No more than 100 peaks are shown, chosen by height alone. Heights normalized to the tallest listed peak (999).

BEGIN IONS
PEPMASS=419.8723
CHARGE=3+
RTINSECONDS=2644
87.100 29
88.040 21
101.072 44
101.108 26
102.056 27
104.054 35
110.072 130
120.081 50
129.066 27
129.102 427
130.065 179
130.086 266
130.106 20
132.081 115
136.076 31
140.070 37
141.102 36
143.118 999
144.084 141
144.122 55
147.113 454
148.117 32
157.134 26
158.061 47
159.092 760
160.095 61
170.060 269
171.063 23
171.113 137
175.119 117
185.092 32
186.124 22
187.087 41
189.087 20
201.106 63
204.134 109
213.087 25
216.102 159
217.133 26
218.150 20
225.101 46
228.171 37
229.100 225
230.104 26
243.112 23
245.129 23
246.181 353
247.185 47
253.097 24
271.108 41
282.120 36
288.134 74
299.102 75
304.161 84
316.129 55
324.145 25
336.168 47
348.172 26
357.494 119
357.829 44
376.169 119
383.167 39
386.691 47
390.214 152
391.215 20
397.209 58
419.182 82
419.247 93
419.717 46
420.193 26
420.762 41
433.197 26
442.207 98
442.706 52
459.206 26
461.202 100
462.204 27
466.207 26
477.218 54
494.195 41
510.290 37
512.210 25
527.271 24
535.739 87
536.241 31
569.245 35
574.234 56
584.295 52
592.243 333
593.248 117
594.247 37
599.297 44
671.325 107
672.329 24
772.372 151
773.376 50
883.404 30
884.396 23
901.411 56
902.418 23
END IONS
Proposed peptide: GLWETSGHWGK (almost certain)
Calculated monoisotopic mass: 1256.5938 Da
Matched intensity: 53%
Backbone bonds with an ion: 9 of 10
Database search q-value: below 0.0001
Neutral mass: 1256.595 Da
Order not shown by the fragments: G1-L2
Ions assigned: 143.118 is a_2, 159.092 is immonium W, 147.113 is y_1, 129.102 is y_1-H2O, 130.086 is y_1-NH3, 390.214 is y_3, 772.372 is y_7, 171.113 is b_2, 110.072 is immonium H, 204.134 is y_2, 671.325 is y_6, 442.207 is y_8-H2O++, 535.739 is y_9-NH3++, 288.134 is int WE-CO, 160.095 is immonium W isotope, 901.411 is y_8, 144.122 is a_2 isotope, 316.129 is int WE, 584.295 is y_5, 442.706 is y_8-H2O++ isotope, 773.376 is y_7 isotope, 336.168 is y_6++, 386.691 is y_7++, 383.167 is int TSGH, 282.120 is int SGH, 148.117 is y_1 isotope, 536.241 is y_9-NH3++ isotope, 883.404 is y_8-H2O, 102.056 is immonium E, 101.108 is immonium K, 324.145 is int HW, 527.271 is y_4, 672.329 is y_6 isotope, 902.418 is y_8 isotope, 884.396 is y_8-NH3, 186.124 is y_2-H2O, 391.215 is y_3 isotope, 130.106 is y_1-H2O isotope, 189.087 is int TS

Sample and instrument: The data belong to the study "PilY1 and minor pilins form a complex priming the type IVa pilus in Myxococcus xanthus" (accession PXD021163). In terms of species, the sample is from Myxococcus xanthus DK 1622. Recorded for this sample: strain: DK1622 derivative. The protease used was trypsin. These spectra were measured on Q Exactive.